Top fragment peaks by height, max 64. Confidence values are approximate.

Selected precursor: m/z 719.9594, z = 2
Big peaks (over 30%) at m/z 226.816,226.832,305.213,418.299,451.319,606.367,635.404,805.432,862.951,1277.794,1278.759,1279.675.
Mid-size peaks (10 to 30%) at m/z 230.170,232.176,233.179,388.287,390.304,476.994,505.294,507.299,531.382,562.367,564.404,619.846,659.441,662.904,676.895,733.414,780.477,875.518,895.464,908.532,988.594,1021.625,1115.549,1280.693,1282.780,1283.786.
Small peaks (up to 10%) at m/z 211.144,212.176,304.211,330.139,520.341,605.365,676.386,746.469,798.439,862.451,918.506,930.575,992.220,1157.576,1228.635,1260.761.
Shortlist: {"[TMTpro]-ILQSEIK[TMTpro]": "99%"}
PTMs: a TMTpro tag on the N-terminus and a TMTpro tag on K7
Calculated monoisotopic mass: 1437.9052 Da
Mass error: -0.7 ppm
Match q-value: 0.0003
Organism: Bdellovibrio bacteriovorus
Observed mass: 1437.904 Da
Order not shown by the fragments: none
Peak annotations:
| m/z | ion |
|---|---|
| 418.299 | b1 |
| 451.319 | y1 |
| 305.213 | intact tag |
| 390.304 | a1 |
| 531.382 | b2 |
| 875.518 | b5 |
| 780.477 | y4 |
| 564.404 | y2 |
| 1021.625 | y6 |
| 908.532 | y5 |
| 659.441 | b3 |
| 988.594 | b6 |
| 746.469 | b4 |

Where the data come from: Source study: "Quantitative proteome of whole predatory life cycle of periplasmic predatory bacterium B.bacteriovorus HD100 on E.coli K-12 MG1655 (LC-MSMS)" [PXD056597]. This one is from Bdellovibrio bacteriovorus HD100. The sample: strain: HD100 and K-12 MG1655; material: cell pellet; genotype: wild type; medium: Ca/HEPES buffer. Protease used: trypsin. The instrument was Orbitrap Fusion Lumos.